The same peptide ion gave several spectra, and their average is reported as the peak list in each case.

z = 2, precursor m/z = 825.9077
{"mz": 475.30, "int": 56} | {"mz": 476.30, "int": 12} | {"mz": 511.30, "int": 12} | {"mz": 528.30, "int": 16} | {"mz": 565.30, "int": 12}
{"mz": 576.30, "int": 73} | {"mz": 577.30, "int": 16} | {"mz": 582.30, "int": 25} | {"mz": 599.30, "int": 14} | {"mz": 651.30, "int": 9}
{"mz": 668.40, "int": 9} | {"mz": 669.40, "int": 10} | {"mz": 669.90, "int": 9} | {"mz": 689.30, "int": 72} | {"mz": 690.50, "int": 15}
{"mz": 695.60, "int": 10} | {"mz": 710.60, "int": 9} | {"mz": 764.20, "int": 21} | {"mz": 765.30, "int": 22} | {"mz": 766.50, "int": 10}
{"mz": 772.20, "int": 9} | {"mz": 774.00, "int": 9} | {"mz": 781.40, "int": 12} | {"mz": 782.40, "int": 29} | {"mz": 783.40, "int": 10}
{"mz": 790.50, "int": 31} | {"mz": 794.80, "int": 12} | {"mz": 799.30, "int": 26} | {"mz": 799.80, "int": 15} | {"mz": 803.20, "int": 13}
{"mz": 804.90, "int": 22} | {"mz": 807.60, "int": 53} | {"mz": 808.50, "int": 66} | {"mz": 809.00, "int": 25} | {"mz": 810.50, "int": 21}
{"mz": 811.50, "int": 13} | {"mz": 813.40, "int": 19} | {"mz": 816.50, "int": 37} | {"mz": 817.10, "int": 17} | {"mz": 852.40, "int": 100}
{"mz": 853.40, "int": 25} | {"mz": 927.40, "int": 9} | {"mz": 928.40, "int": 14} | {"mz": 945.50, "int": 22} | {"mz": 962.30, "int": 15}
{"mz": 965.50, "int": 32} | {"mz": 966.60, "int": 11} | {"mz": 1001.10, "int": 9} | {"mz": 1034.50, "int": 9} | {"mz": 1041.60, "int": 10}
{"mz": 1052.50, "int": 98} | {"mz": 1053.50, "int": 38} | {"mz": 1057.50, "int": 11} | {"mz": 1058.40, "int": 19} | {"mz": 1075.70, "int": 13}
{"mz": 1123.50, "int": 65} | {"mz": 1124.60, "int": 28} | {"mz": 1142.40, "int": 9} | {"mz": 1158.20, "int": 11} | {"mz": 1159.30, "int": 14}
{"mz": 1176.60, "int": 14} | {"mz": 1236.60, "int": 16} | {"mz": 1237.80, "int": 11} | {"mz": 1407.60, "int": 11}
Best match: NEGNLASLYLTGNER (very strong, 99%)
Modifications: none
Chemical formula: C69H111N21O26
Calculated monoisotopic mass: 1649.8009 Da
Protein's organism: Schizosaccharomyces pombe
Peaks accounted for: 852.40 [y7], 1052.50 [y9], 576.30 [y5], 689.30 [y6], 1123.50 [y10], 475.30 [y4], 1053.50 [y9 iso1], 816.50 [p-H2O++], 965.50 [y8], 782.40 [b8-NH3], 1124.60 [y10 iso1], 799.30 [b8], 582.30 [b6-NH3], 853.40 [y7 iso1], 945.50 [b9-NH3], 1058.40 [b10-NH3], 577.30 [y5 iso1], 528.30 [b5], 1236.60 [y11], 962.30 [b9], 1176.60 [b11], 599.30 [b6], 781.40 [b8-H2O], 476.30 [y4 iso1], 1407.60 [y13], 1057.50 [b10-H2O], 966.60 [y8 iso1], 783.40 [b8-NH3 iso1], 1034.50 [y9-H2O]

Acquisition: Taxon: Schizosaccharomyces pombe. Fragmentation used: CID. Fragment m/z values are accurate only to about 0.5.